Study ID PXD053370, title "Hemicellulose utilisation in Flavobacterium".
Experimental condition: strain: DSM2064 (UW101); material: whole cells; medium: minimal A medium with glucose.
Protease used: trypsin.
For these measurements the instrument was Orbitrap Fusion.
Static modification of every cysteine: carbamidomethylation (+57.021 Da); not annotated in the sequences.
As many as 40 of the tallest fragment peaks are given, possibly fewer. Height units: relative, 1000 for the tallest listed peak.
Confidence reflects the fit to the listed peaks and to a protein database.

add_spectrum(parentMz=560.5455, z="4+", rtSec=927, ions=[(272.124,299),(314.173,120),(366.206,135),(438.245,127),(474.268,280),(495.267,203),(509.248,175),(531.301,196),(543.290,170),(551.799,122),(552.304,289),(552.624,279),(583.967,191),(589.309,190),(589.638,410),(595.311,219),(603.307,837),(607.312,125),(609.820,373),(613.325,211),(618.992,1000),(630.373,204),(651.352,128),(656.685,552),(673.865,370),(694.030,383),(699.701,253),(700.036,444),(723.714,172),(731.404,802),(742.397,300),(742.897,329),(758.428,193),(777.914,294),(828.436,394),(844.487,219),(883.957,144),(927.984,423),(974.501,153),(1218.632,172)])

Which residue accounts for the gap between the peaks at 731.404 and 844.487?
Between the peaks lies a gap of 113.083, matching leucine or isoleucine (L/I), for which the residue mass is 113.084.

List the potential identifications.
AAEIAQTAHKN[+0.9840]GTTLKEEAVR (98%)

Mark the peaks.
mz,ion
474.27,y4
603.31,y5
731.40,y6
366.21,y6++
844.49,y7
552.30,y10++
1218.63,y11
609.82,y11++
673.87,y12++
742.40,y13++
495.27,y13+++
777.91,y14++
828.44,y15++
552.62,y15+++
595.31,y16+++
927.98,y17++
618.99,y17+++
656.69,y18+++
699.70,y19+++
272.12,b3
589.31,b17+++
883.96,y16-NH3++
974.50,b19-H2O++
314.17,internal-AEI
438.25,internal-TAHK
700.04,y19+++ isotope
742.90,y13++ isotope

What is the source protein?
Fumarate hydratase class II (fumC, A0ABY0LU02, Flavobacterium anhuiense), residues 422 to 442.

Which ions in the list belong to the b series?
b3 and b17.

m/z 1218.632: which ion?
The peak at m/z 1218.632 is y11: the last 11 residues (NGTTLKEEAVR), charge 1+.